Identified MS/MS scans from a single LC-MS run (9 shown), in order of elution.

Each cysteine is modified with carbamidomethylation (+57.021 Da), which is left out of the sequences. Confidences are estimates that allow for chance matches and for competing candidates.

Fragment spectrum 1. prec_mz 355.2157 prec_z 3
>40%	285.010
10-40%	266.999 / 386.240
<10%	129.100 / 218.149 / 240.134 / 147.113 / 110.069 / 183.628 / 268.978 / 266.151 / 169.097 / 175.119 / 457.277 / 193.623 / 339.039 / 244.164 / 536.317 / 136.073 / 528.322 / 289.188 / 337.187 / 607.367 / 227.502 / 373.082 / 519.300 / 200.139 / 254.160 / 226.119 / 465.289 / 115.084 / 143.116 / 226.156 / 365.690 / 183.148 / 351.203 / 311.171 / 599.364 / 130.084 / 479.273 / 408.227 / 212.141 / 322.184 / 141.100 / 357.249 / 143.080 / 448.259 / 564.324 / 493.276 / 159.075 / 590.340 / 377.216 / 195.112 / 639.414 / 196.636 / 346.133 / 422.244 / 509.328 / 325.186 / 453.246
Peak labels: 130.084: y(1)-NH3, 147.113: y(1), 193.623: y(4)(2+), 200.139: b(2), 218.149: y(2), 289.188: y(3), 377.216: b(4)-NH3, 386.240: y(4), 448.259: b(5)-NH3, 457.277: y(5), 465.289: b(5), 519.300: b(6)-NH3, 528.322: y(6), 536.317: b(6)
Possible identities: {"AKPPAAAAPAAK": "99%"}
Modified residues: none | Elemental formula: C48H82N14O13 | Precursor neutral mass: 1062.625 Da

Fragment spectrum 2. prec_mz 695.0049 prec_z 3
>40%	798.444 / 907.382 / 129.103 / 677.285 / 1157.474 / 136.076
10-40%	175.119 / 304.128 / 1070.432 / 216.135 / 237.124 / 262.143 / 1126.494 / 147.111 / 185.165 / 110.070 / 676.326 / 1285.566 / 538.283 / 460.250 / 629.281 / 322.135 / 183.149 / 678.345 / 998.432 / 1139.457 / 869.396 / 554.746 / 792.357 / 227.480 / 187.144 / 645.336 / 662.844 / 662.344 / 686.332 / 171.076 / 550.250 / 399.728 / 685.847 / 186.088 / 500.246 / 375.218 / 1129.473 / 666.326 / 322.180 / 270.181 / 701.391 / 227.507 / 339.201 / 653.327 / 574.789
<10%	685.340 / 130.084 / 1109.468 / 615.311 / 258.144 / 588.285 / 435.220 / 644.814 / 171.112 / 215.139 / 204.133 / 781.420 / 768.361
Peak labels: 129.103: y(1)-H2O, 130.084: y(1)-NH3, 136.076: imm Y, 147.111: y(1), 258.144: y(2)-NH3, 339.201: int. PIQ, 399.728: y(7)(2+), 460.250: y(4), 500.246: b(4), 629.281: b(5), 701.391: y(6), 781.420: y(7)-NH3, 792.357: b(6), 798.444: y(7), 907.382: b(7), 1070.432: b(8), 1129.473: a(9), 1139.457: b(9)-H2O, 1157.474: b(9), 1285.566: b(10)
Possible identities: {"ERVDEYDYSKPIQGQQK": "99%"}
Modified residues: none | Elemental formula: C90H139N25O32 | Precursor neutral mass: 2081.993 Da

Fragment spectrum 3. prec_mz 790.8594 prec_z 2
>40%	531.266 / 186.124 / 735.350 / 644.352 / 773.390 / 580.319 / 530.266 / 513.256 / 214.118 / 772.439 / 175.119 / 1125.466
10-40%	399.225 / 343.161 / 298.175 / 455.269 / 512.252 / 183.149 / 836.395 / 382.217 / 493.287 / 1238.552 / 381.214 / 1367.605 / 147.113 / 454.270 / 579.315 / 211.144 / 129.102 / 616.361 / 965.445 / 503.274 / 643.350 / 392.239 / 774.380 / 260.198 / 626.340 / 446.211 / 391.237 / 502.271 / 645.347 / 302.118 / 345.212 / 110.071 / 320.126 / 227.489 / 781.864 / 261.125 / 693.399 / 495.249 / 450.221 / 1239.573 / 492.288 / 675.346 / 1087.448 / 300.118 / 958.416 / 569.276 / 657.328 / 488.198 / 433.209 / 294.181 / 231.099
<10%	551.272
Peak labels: 129.102: y(1)-H2O, 147.113: y(1), 186.124: a(2), 214.118: b(2), 343.161: b(3), 450.221: y(4), 488.198: int. PSTSD, 551.272: y(5), 735.350: y(7), 781.864: prec-H2O(2+), 836.395: y(8), 965.445: y(9), 1125.466: y(10), 1238.552: y(11), 1367.605: y(12)
Possible identities: {"NVELCETPSTSDTK": "99%"}
Modified residues: only the fixed ones | Elemental formula: C63H105N17O28S | Precursor neutral mass: 1579.704 Da

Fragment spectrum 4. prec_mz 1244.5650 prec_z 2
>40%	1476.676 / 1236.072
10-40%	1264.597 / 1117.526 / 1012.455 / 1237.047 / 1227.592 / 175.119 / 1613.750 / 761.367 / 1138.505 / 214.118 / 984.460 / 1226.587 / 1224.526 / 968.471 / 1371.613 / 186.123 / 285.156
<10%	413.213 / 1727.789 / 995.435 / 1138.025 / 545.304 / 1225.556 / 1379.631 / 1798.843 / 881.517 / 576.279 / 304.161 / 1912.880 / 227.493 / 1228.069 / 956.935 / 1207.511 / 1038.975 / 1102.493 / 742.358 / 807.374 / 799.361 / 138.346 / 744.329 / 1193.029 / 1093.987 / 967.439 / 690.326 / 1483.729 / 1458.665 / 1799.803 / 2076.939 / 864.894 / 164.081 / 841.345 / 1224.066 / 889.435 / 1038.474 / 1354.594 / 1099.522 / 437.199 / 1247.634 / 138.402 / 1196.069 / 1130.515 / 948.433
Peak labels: 175.119: y(1), 186.123: a(2), 214.118: b(2), 285.156: b(3), 304.161: y(2), 413.213: b(4), 545.304: y(4), 576.279: b(5), 690.326: b(6), 744.329: b(7)-NH3, 761.367: b(7), 807.374: y(13)(2+), 889.435: y(7), 948.433: y(16)-NH3(2+), 956.935: y(16)(2+), 984.460: a(9), 995.435: b(9)-NH3, 1012.455: b(9), 1038.474: y(17)(2+), 1038.975: y(17)(2+) isotope, 1093.987: y(18)-NH3(2+), 1099.522: y(9)-H2O, 1102.493: y(18)(2+), 1117.526: y(9), 1138.025: y(19)(2+), 1207.511: b(11)-NH3, 1224.526: b(11), 1236.072: prec-NH3(2+), 1264.597: y(10), 1354.594: b(12)-NH3, 1371.613: b(12), 1379.631: y(11), 1458.665: y(12)-H2O, 1476.676: y(12), 1613.750: y(13), 1727.789: b(15), 1798.843: y(15), 1912.880: y(16)
Possible identities: {"NVAQYNANHPDFPMQSEQLER": "99%"}
Modified residues: none | Elemental formula: C106H158N32O36S | Precursor neutral mass: 2487.115 Da

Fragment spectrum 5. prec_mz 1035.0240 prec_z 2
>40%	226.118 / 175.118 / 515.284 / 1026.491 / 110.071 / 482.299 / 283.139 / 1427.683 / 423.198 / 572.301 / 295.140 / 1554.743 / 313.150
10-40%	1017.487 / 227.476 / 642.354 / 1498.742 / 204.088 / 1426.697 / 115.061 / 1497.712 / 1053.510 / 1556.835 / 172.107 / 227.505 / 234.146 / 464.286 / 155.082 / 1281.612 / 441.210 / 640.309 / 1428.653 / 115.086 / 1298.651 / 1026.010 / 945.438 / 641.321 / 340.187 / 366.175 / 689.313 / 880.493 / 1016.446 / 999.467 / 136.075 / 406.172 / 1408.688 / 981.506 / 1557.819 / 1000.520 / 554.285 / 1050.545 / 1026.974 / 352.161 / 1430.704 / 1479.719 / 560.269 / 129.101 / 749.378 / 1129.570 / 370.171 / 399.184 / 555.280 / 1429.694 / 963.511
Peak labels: 226.118: int. AGP, 283.139: int. GPQ, 295.140: int. PQS-H2O, 313.150: int. PQS, 370.171: int. GPQS, 399.184: int. APTE, 464.286: b(5)-H2O, 482.299: b(5), 515.284: y(5), 554.285: y(6)-H2O, 555.280: y(6)-NH3, 572.301: y(6), 880.493: b(9), 963.511: b(10)-H2O, 981.506: b(10), 1026.010: prec-H2O(2+), 1026.491: prec-NH3(2+), 1050.545: b(11)-H2O, 1298.651: b(13), 1408.688: b(14)-H2O, 1426.697: b(14), 1479.719: b(15)-H2O, 1554.743: b(16)
Possible identities: {"VPLTAPTEATSTEQAGPQSAL": "90%"}
Modified residues: none | Elemental formula: C88H145N23O34 | Precursor neutral mass: 2068.033 Da

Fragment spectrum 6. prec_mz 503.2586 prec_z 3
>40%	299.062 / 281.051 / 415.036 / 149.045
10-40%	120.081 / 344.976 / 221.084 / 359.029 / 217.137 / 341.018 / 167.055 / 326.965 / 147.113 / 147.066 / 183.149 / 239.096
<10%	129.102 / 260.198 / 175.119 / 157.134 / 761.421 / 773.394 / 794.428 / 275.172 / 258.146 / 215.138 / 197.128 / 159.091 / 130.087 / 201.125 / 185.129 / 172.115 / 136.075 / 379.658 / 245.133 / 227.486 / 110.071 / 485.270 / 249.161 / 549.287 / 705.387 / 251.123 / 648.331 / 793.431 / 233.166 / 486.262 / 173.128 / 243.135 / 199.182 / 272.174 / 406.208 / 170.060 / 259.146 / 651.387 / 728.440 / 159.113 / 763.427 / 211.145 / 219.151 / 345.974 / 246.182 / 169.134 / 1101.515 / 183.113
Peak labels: 110.071: imm H, 120.081: imm F, 129.102: y(1)-H2O, 130.087: y(1)-NH3, 147.113: y(1), 260.198: y(2), 379.658: b(6)(2+), 651.387: y(5), 1101.515: b(9)
Possible identities: {"FDKDHDVMLFLK": "90%"}
Modified residues: none | Elemental formula: C70H106N16O19S | Precursor neutral mass: 1506.754 Da

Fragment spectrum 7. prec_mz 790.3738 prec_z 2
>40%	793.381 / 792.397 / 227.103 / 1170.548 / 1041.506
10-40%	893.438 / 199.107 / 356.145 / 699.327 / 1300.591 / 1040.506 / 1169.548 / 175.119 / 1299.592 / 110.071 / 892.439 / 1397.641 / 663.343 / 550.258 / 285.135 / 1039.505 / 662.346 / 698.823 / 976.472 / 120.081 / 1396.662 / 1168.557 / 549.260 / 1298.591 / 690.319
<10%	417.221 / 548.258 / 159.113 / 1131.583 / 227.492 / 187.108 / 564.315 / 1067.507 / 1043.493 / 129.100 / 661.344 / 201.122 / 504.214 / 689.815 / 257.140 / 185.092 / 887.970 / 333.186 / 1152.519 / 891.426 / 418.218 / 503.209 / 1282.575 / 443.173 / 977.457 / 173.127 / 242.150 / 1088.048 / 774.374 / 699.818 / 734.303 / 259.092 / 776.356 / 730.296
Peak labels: 120.081: imm F, 159.113: a(2), 175.119: y(1), 187.108: b(2), 417.221: y(3), 548.258: y(4), 661.344: y(5), 891.426: y(7)
Possible identities: {"VSPEEFTEIMNQR": "90%"}
Modified residues: none | Elemental formula: C67H106N18O24S | Precursor neutral mass: 1578.733 Da

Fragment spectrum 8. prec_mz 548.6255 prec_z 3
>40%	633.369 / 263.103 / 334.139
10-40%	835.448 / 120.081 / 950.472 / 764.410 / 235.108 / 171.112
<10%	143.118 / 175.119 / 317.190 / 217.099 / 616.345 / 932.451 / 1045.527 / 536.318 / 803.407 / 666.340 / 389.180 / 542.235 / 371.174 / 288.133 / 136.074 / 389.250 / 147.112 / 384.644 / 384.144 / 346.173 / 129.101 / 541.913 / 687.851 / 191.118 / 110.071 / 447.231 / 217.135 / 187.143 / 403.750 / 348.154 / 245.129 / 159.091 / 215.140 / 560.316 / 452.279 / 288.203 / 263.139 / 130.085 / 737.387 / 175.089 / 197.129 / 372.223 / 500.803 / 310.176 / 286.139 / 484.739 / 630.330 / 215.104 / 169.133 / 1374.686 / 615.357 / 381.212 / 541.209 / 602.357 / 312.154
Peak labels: 110.071: imm H, 129.101: y(1)-H2O, 130.085: y(1)-NH3, 136.074: imm Y, 143.118: a(2), 147.112: y(1), 171.112: b(2), 310.176: y(2), 381.212: y(3), 630.330: y(11)(2+), 666.340: y(6), 687.851: y(12)(2+), 737.387: y(13)(2+), 803.407: y(7), 932.451: y(8), 1045.527: y(9), 1374.686: y(12)
Possible identities: {"VAVDTLIEHGLDAYK": "90%"}
Modified residues: none | Elemental formula: C74H118N18O24 | Precursor neutral mass: 1642.855 Da
Further peaks fit a co-eluting peptide: FDAMPFTLR, 2+, precursor 549.28. Ions: 175.119: y(1), 263.103: b(2), 288.203: y(2), 334.139: b(3), 389.250: y(3), 536.318: y(4), 633.369: y(5), 764.410: y(6), 835.448: y(7), 950.472: y(8)

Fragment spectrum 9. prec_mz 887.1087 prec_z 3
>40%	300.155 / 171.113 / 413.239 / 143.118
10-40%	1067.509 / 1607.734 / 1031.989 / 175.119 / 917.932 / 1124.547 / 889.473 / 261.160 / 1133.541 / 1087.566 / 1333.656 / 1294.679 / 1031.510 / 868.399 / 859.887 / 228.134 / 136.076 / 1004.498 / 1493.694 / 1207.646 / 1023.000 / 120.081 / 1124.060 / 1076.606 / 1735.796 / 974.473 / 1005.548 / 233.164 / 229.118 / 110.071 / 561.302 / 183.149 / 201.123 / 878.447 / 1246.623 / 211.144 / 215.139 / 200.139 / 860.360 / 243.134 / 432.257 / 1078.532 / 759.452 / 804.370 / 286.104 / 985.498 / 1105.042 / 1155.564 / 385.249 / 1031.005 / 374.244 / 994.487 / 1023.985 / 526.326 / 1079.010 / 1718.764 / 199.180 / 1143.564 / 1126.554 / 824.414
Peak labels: 143.118: a(2), 171.113: b(2), 175.119: y(1), 200.139: int. VQ-CO, 201.123: int. SL, 215.139: int. EL-CO, 228.134: int. VQ, 229.118: int. VE, 243.134: int. EL, 300.155: b(3), 413.239: b(4), 432.257: y(3), 526.326: b(5), 561.302: y(4), 804.370: y(13)(2+), 859.887: y(14)-NH3(2+), 868.399: y(14)(2+), 889.473: y(7), 917.932: y(15)(2+), 974.473: y(16)(2+), 1004.498: y(8), 1031.989: y(17)(2+), 1067.509: y(18)(2+), 1124.060: y(19)(2+), 1133.541: y(9), 1246.623: y(10), 1333.656: y(11), 1493.694: y(12), 1607.734: y(13), 1718.764: y(14)-NH3, 1735.796: y(14)
Possible identities: {"AVELLADIVQNCSLEDSQIEKER": "99%"}
Modified residues: only the fixed ones | Elemental formula: C111H187N31O42S | Precursor neutral mass: 2658.304 Da

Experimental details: This sample is of Bos taurus origin. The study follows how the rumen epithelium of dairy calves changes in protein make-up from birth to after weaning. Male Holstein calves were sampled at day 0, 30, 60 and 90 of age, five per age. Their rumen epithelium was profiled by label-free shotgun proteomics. Experimental condition: strain: Holstein; material: rumen epithelium. Peptides were generated by digestion with trypsin. Mass spectrometer Q Exactive HF, fragmentation HCD.